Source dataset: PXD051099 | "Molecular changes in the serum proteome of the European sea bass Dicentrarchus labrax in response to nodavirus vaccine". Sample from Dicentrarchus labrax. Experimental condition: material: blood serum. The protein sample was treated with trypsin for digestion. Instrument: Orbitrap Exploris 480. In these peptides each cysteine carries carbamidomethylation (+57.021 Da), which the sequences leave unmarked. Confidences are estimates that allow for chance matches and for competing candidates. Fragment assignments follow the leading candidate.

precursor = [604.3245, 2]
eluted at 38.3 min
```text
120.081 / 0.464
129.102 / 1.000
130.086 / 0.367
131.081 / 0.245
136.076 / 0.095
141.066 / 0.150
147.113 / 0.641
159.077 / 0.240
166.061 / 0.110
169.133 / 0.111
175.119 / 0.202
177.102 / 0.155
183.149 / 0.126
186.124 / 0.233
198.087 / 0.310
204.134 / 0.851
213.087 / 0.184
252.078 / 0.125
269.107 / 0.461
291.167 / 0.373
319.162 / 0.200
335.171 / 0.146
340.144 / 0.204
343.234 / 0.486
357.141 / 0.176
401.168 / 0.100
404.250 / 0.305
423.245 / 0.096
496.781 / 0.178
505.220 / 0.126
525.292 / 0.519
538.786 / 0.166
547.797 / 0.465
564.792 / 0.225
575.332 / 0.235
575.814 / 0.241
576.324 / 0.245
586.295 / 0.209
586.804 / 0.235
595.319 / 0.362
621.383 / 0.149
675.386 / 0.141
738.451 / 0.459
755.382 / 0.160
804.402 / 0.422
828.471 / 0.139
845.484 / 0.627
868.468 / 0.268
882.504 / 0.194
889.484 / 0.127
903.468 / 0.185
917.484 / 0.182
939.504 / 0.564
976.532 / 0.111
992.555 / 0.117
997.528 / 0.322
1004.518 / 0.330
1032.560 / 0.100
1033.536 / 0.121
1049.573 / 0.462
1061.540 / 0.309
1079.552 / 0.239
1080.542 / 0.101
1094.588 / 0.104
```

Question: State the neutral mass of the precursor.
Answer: In daltons, 1206.634, from (m/z − 1.00728) × 2.

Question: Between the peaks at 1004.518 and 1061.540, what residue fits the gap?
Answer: Here the gap is 57.022, a match for glycine (G) with its residue mass of 57.021.

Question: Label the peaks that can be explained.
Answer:
| m/z | ion |
|---|---|
| 120.081 | immonium F |
| 129.102 | y1-H2O |
| 130.086 | y1-NH3 |
| 131.081 | a2 |
| 141.066 | b2-H2O |
| 147.113 | y1 |
| 159.077 | b2 |
| 186.124 | y2-H2O |
| 198.087 | b3-H2O |
| 204.134 | y2 |
| 291.167 | y3 |
| 404.250 | y4 |
| 423.245 | y8++ |
| 496.781 | y9++ |
| 525.292 | y10++ |
| 575.814 | y11++ |
| 595.319 | prec-H2O++ |
| 675.386 | y6 |
| 804.402 | b8 |
| 845.484 | y8 |
| 889.484 | a9 |
| 917.484 | b9 |
| 992.555 | y9 |
| 1004.518 | b10 |
| 1049.573 | y10 |
| 1061.540 | b11 |

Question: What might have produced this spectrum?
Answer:
1) GTGFGIRDLSGK, probability 99%
Likely also present: MHAINGFVYR, charge 2, m/z 604.30; its peaks: y1 175.119, b2 269.107, b3 340.144, y6 755.382, y7 868.468, y8 939.504